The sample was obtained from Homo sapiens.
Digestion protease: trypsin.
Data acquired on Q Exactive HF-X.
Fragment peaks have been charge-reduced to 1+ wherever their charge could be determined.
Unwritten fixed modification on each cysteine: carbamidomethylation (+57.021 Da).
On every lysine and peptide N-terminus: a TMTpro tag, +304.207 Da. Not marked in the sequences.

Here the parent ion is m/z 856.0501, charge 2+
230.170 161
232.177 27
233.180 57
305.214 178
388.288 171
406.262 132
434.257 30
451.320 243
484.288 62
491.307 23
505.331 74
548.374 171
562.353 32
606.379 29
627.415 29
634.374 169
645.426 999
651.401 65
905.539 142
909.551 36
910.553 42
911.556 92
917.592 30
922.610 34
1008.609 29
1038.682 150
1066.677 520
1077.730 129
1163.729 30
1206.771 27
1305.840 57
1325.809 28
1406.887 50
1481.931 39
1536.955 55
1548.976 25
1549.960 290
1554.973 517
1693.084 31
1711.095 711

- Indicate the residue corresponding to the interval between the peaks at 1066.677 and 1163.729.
  The gap equals 97.052 and corresponds to proline (P), which has a residue mass of 97.053.

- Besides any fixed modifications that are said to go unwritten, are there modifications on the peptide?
  No, nothing to report.

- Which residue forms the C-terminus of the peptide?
  It is lysine (K).

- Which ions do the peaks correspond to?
  - 451.320: y(1) +K
- 548.374: y(2) +P
- 645.426: y(3) +P
- 1077.730: y(4) +K
- 1206.771: y(5) +E
- 1305.840: y(6) +V
- 406.262: b(1) +T
- 505.331: b(2) +V
- 634.374: b(3) +E
- 1066.677: b(4) +K
- 1163.729: b(5) +P
- 627.415: y(3)-18
- 606.379: a(3)
- 1038.682: a(4)
- 1711.095: precursor
- 562.353: internal EK
- 305.214: tag ion

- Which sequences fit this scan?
  TVEKPPK
Conf.: very high
Alternatives: n/a

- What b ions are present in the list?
  b1, b2, b3, b4 and b5.

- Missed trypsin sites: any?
  No site was missed.